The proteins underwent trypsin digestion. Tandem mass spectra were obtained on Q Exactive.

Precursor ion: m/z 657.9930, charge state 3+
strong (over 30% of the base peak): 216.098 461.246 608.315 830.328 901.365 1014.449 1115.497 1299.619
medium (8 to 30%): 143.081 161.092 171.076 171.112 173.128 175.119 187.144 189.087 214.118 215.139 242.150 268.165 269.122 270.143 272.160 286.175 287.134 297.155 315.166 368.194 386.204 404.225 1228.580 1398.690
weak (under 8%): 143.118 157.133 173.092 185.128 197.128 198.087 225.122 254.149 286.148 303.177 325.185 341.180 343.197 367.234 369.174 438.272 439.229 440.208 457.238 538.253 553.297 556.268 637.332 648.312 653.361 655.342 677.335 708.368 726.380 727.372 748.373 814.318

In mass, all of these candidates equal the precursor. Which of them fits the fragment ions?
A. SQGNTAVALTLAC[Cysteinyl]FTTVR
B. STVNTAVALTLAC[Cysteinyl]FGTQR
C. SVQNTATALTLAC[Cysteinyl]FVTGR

Answer: B, STVNTAVALTLAC[Cysteinyl]FGTQR. Ion types: b and y; matched: 2 for A, 13 for B and 2 for C.

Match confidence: fairly confident, 90%
Marked peaks: 143.118 is int. AV-CO; 157.133 is int. AL-CO; 161.092 is a2; 171.076 is b2-H2O; 171.112 is int. AV; 173.092 is int. TA; 175.119 is y1; 185.128 is int. AL; 187.144 is int. LT-CO; 189.087 is b2; 197.128 is int. LT-H2O; 198.087 is int. NT-H2O; 214.118 is int. VN; 215.139 is int. LT; 216.098 is int. NT; 242.150 is int. AVA; 254.149 is int. TAV-H2O; 268.165 is int. ALT-H2O; 269.122 is int. NTA-H2O; 270.143 is b3-H2O; 272.160 is int. TAV; 286.148 is y2-NH3; 286.175 is int. ALT; 287.134 is int. NTA; 297.155 is int. TVN-H2O; 303.177 is y2; 315.166 is int. TVN; 343.197 is int. TAVA; 386.204 is int. VNTA; 404.225 is y3; 461.246 is y4; 556.268 is b6-H2O; 608.315 is y5; 655.342 is b7-H2O; 726.380 is b8-H2O; 830.328 is y6; 901.365 is y7; 1014.449 is y8; 1115.497 is y9; 1228.580 is y10; 1299.619 is y11; 1398.690 is y12